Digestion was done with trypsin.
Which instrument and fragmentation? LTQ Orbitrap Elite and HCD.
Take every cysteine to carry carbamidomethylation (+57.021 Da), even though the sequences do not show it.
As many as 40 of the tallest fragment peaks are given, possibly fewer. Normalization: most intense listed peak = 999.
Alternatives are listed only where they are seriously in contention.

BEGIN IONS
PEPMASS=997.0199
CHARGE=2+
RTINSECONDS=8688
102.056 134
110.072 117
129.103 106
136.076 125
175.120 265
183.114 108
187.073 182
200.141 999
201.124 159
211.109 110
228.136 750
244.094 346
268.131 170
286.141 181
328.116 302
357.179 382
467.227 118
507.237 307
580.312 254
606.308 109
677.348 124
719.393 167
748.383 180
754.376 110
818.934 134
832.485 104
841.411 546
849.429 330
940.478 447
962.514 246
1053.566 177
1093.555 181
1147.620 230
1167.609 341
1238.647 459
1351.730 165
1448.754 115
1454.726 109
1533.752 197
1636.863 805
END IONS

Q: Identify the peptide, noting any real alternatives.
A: NIEPSTLANLVSSSLYER 99%

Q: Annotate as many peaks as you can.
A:
102.056: imm. E
136.076: imm. Y
175.120: y1
183.114: internal SL-H2O
200.141: a2
201.124: internal SL
211.109: b2-NH3
228.136: b2
268.131: internal PST-H2O
286.141: internal PST
357.179: b3
467.227: y3
580.312: y4
754.376: y6
818.934: y15^2
841.411: y7
940.478: b9
1053.566: b10
1167.609: y10
1238.647: y11
1351.730: y12
1636.863: y15

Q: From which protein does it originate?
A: Proteasome subunit beta (PUP3, A0A1D8PRB6), residues 82 to 99.